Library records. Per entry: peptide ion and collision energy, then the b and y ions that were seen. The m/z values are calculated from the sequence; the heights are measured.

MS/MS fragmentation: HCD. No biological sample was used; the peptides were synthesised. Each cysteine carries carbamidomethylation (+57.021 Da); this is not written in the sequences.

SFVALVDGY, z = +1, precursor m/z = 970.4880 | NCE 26
182.0812/2 "y(1)"
235.1077/8 "b(2)"
239.1026/2 "y(2)"
334.1761/31 "b(3)"
354.1296/9 "y(3)"
405.2133/79 "b(4)"
453.1980/7 "y(4)"
518.2973/100 "b(5)"
566.2820/17 "y(5)"
617.3657/41 "b(6)"
637.3192/11 "y(6)"
732.3926/10 "b(7)"
736.3876/4 "y(7)"
789.4141/9 "b(8)"

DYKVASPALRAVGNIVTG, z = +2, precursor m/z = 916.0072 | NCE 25
177.0870/4 "y(2)"
276.1554/3 "y(3)"
279.0975/2 "b(2)"
389.2395/1 "y(4)"
407.1925/13 "b(3)"
506.2609/37 "b(4)"
560.3038/4 "y(6)"
577.2980/26 "b(5)"
636.3589/4 "b(12)(2+)"
659.3723/1 "y(7)"
664.3301/22 "b(6)"
721.8912/20 "b(14)(2+)"
730.4094/2 "y(8)"
776.9621/17 "y(16)(2+)"
778.4332/66 "b(15)(2+)"
827.9674/100 "b(16)(2+)"
832.4199/1 "b(8)"
858.4938/34 "y(17)(2+)"
878.4912/46 "b(17)(2+)"
886.5105/5 "y(9)"
945.5040/2 "b(9)"
999.5945/1 "y(10)"
1070.6317/1 "y(11)"
1101.6051/3 "b(10)"
1167.6844/36 "y(12)"
1172.6422/3 "b(11)"
1254.7164/21 "y(13)"
1271.7107/10 "b(12)"
1325.7535/26 "y(14)"
1424.8220/9 "y(15)"
1442.7750/2 "b(14)"

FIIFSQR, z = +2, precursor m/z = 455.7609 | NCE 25
175.1190/2 "y(1)"
261.1598/44 "b(2)"
303.1775/1 "y(2)"
325.6847/6 "y(5)(2+)"
374.2438/5 "b(3)"
390.2096/13 "y(3)"
537.2780/42 "y(4)"
650.3621/100 "y(5)"
763.4461/4 "y(6)"